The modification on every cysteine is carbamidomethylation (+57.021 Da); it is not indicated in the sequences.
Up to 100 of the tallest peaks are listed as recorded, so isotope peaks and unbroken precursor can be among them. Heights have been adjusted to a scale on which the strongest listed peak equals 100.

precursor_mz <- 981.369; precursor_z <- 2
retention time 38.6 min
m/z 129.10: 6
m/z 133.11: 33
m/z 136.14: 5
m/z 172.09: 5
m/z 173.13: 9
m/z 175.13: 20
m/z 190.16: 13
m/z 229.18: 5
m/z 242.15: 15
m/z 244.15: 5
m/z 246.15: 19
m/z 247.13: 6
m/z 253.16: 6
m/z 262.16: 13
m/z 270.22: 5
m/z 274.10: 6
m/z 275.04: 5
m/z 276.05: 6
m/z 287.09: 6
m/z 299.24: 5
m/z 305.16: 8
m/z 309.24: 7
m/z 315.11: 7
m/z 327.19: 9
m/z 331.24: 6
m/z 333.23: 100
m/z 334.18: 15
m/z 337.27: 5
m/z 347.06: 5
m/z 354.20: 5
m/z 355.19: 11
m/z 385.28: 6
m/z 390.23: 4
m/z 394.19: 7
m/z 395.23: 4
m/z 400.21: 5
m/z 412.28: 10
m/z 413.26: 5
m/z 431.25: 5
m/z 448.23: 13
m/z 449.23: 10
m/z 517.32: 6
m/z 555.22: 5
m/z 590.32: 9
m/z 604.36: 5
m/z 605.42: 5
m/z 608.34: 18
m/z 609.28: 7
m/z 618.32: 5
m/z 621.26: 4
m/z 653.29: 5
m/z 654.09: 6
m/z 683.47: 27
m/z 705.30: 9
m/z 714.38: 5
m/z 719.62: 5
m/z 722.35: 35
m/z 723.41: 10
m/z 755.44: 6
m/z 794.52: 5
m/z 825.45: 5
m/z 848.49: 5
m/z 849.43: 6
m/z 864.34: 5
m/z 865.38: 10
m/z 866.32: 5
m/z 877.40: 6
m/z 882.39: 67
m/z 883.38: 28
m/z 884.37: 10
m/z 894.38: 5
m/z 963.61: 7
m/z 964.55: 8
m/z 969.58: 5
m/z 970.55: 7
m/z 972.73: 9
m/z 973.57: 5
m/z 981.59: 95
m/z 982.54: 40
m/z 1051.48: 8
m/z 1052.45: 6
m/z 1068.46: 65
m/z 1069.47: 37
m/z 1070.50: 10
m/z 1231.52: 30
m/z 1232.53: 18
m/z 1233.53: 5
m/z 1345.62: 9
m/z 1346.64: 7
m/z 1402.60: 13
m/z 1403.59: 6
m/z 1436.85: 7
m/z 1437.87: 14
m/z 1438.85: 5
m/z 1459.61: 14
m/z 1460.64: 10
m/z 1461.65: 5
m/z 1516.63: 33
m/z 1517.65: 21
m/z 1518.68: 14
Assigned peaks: 175.13 [y_1] | 262.16 [y_2] | 333.23 [y_3] | 448.23 [y_4] | 608.34 [y_5] | 722.35 [y_6] | 882.39 [y_7] | 1068.46 [y_8] | 1231.52 [y_9] | 1345.62 [y_10] | 1402.60 [y_11] | 1459.61 [y_12] | 1516.63 [y_13] | 173.13 [b_2] | 894.38 [b_9] | 244.15 [y_2-H2O] | 431.25 [y_4-NH3] | 590.32 [y_5-H2O] | 705.30 [y_6-NH3] | 864.34 [y_7-H2O] | 865.38 [y_7-NH3] | 1051.48 [y_8-NH3] | 315.11 [b_3-H2O] | 714.38 [b_8-NH3] | 877.40 [b_9-NH3] | 305.16 [a_3] | 972.73 [parent-H2O^2] | 136.14 [imm. Y] | 609.28 [y_5+i] | 723.41 [y_6+i] | 866.32 [y_7-NH3+i] | 883.38 [y_7+i] | 1069.47 [y_8+i] | 1232.53 [y_9+i] | 1346.64 [y_10+i] | 1403.59 [y_11+i] | 1460.64 [y_12+i] | 1517.65 [y_13+i]
Best hit: GDCIGGGNYWCNCDASR, high, 99%
Mods: only the fixed ones; Monoisotopic mass: 1960.7251 Da; Explained intensity: 54%; Observed mass: 1960.723 Da

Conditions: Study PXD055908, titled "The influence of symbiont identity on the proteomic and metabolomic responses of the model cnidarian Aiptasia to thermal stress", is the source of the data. Source organism: Exaiptasia diaphana. Experimental condition: material: host tissue fraction (symbionts removed). For digestion, trypsin was used. These are HCD spectra acquired on Orbitrap Fusion Lumos. Low-resolution MS/MS; allow 0.5 m/z on fragment masses.